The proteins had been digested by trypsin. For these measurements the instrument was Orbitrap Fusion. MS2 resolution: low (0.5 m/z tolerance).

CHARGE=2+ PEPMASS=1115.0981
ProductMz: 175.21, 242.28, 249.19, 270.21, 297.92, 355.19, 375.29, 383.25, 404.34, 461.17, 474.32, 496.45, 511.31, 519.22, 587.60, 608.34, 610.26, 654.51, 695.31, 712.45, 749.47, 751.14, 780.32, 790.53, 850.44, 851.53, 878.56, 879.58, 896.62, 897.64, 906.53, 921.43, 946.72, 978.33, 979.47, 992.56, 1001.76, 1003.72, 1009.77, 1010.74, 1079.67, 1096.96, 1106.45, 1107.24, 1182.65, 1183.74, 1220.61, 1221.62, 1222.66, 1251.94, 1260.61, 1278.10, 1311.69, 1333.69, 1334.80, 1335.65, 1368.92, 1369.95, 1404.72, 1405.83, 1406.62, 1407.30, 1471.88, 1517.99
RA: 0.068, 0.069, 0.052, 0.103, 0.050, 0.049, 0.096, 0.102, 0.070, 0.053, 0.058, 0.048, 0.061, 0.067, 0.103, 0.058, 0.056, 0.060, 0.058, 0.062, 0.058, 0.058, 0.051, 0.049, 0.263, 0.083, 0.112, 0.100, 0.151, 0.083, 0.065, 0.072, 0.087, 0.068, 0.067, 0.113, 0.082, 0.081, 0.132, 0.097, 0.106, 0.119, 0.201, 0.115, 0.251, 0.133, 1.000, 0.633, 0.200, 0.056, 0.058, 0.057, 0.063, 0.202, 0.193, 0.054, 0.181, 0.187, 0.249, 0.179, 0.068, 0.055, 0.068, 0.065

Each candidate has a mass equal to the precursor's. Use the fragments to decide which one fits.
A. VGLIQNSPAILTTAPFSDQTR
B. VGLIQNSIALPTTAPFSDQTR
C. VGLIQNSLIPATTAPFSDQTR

Selected: B, VGLIQNSIALPTTAPFSDQTR. The counts of b and y ions that match are 11 for A, 16 for B and 12 for C.

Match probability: 99%
Interpreted peaks:
mz,ion
175.21,y1
242.28,a3
270.21,b3
355.19,a4
383.25,b4
404.34,y3
511.31,b5
519.22,y4
608.34,b6-NH3
695.31,b7-NH3
712.45,b7
850.44,y7
851.53,y7 iso1
878.56,b9-H2O
896.62,b9
897.64,b9 iso1
921.43,y8
992.56,b10-NH3
1009.77,b10
1010.74,b10 iso1
1220.61,y11
1221.62,y11 iso1
1333.69,y12
1334.80,y12 iso1
1404.72,y13
1405.83,y13 iso1